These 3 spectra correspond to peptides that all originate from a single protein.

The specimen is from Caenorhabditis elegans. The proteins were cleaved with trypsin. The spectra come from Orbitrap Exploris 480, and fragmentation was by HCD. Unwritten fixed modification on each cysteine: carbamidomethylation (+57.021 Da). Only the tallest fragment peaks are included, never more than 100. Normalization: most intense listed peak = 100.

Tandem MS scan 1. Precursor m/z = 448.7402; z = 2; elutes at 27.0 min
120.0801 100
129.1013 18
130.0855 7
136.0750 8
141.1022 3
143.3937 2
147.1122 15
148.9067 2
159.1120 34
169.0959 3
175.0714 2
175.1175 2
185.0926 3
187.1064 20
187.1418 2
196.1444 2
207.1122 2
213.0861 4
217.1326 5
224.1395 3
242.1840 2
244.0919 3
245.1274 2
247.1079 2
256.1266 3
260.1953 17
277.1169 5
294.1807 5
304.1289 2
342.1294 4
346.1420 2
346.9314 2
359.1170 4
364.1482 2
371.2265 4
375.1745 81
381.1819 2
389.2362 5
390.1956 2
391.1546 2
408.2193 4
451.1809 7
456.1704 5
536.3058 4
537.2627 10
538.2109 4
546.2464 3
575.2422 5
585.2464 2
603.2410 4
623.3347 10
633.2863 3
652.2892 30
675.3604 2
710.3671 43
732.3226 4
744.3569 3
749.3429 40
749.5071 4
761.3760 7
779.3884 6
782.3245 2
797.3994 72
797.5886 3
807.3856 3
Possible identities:
* VSSSFELK (high, 99%)
Peak annotations:
  120.08 F immonium
  129.10 y1-H2O
  130.09 y1-NH3
  147.11 y1
  159.11 a2
  169.10 b2-H2O
  175.07 SS internal
  187.11 b2
  242.18 y2-H2O
  256.13 b3-H2O
  260.20 y2
  277.12 FE internal
  364.15 SFE internal
  371.23 y3-H2O
  389.24 y3
  390.20 y7-H2O²⁺
  451.18 SSFE internal
  536.31 y4
  623.33 y5
  710.37 y6
  779.39 y7-H2O
  797.40 y7

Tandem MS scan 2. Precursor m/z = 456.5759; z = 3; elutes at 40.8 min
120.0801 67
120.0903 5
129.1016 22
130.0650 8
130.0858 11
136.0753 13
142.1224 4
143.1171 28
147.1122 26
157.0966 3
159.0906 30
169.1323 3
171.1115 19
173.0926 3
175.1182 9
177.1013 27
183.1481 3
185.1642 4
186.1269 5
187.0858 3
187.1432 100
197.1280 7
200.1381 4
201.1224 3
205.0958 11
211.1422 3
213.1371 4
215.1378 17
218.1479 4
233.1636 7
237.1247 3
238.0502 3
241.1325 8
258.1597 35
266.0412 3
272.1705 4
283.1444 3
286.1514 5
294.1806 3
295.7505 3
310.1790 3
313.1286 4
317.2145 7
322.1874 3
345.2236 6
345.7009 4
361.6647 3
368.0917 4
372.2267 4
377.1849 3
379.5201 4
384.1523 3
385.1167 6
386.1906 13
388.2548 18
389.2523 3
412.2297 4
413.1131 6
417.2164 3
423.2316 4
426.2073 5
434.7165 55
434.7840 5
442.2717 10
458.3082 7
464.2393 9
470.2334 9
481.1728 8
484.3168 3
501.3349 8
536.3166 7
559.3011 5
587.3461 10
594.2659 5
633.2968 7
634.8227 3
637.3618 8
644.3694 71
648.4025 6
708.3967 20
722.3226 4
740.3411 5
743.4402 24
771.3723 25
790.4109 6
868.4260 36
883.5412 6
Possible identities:
* TLWVPPDFHQK (high, 98%)
Peak annotations:
  120.08 F immonium
  129.10 y1-H2O
  130.09 y1-NH3
  147.11 y1
  159.09 W immonium
  187.14 a2
  197.13 b2-H2O
  215.14 b2
  258.16 WV-CO internal
  286.15 WV internal
  294.18 VPP internal
  377.18 y6-H2O²⁺
  386.19 y6²⁺
  412.23 y3
  426.21 y7-NH3²⁺
  434.72 y7²⁺
  559.30 y4
  594.27 PPDFH internal
  722.32 PPDFHQ internal
  771.37 y6
  868.43 y7

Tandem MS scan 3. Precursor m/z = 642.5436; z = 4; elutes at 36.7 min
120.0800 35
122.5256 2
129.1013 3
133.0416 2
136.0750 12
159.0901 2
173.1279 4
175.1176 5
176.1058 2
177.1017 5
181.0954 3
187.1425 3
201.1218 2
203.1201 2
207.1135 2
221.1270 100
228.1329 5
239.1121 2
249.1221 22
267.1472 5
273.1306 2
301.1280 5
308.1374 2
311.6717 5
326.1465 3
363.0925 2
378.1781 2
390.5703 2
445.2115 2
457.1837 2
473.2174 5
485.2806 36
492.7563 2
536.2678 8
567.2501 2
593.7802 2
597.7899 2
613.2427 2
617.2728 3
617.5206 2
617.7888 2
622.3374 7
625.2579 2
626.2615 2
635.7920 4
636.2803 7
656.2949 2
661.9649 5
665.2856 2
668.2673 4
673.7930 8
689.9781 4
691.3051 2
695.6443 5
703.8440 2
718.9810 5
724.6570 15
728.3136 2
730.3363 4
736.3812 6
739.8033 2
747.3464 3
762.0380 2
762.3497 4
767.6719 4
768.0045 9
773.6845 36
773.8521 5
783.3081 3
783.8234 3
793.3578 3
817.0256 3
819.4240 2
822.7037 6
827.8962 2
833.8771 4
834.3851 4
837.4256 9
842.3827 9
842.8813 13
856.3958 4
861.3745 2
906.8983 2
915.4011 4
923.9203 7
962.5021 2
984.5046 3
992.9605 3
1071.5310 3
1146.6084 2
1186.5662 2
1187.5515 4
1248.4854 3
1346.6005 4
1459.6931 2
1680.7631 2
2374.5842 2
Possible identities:
* TFFSTHYHSICDSFTNHPNVR (high, 99%)
Peak annotations:
  120.08 F immonium
  133.04 C(cam) immonium
  136.08 Y immonium
  173.13 SI-CO internal
  175.12 y1
  201.12 SI internal
  221.13 a2
  239.11 TH internal
  249.12 b2
  301.13 HY internal
  311.67 y5²⁺
  326.15 STH internal
  363.09 CDS internal
  378.18 b3-H2O
  485.28 y4
  492.76 y8²⁺
  536.27 y9²⁺
  593.78 y10²⁺
  622.34 y5
  661.96 y16³⁺
  665.29 y11-NH3²⁺
  673.79 y11²⁺
  691.31 b11²⁺
  695.64 y17³⁺
  724.66 y18³⁺
  730.34 y12²⁺
  736.38 y6
  739.80 b12-H2O²⁺
  773.68 y19³⁺
  773.85 y13²⁺
  819.42 y7-H2O
  822.70 y20³⁺
  833.88 y14-NH3²⁺
  834.39 y14-NH3²⁺ M+1
  837.43 y7
  842.38 y14²⁺
  842.88 y14²⁺ M+1
  915.40 y15-NH3²⁺
  923.92 y15²⁺
  984.50 y8
  1071.53 y9
  1186.57 y10
  1346.60 y11
  1459.69 y12

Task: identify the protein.
DNA mismatch repair protein (msh-6, Q9N3T8).

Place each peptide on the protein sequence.
TLWVPPDFHQK (239-249), VSSSFELK (821-828), TFFSTHYHSICDSFTNHPNVR (1071-1091).

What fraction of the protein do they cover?
40 of 1186 amino acid residues (3%).